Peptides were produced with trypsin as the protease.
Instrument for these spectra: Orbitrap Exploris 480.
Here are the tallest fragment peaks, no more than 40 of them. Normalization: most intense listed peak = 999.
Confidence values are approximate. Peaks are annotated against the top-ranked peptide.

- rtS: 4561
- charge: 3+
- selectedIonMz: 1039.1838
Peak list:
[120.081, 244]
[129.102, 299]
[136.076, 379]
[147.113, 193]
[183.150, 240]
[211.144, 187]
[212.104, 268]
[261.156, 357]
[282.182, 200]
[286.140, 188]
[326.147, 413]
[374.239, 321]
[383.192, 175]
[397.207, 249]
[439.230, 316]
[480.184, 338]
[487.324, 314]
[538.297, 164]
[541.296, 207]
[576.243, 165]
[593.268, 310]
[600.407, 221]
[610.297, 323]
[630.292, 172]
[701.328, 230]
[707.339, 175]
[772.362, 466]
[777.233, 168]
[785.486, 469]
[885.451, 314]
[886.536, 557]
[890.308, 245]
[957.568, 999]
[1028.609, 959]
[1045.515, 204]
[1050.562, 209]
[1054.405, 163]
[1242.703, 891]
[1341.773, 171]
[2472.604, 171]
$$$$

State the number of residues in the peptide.
31 residues long.

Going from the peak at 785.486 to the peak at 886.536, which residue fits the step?
Peak-to-peak difference 101.050; matches threonine (T), residue mass 101.048.

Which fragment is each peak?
{"y1": 147.113, "y2": 261.156, "y3": 374.239, "y4": 487.324, "y5": 600.407, "y7": 785.486, "y8": 886.536, "y9": 957.568, "y10": 1028.609, "y12": 1242.703, "y13": 1341.773, "b7": 630.292, "b8": 701.328, "b9": 772.362, "b10": 885.451, "y1-H2O": 129.102, "internal GLD": 286.140}

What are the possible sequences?
AMAAGLDAAIMDANDDDLVDVAATGQILLNK
Est. probability: 99%

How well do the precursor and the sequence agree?
From the calculated m/z, 1039.1810, an error of +2.6 ppm follows.

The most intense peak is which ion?
For m/z 957.568, the assignment is y9: the last 9 residues (ATGQILLNK), charge 1+.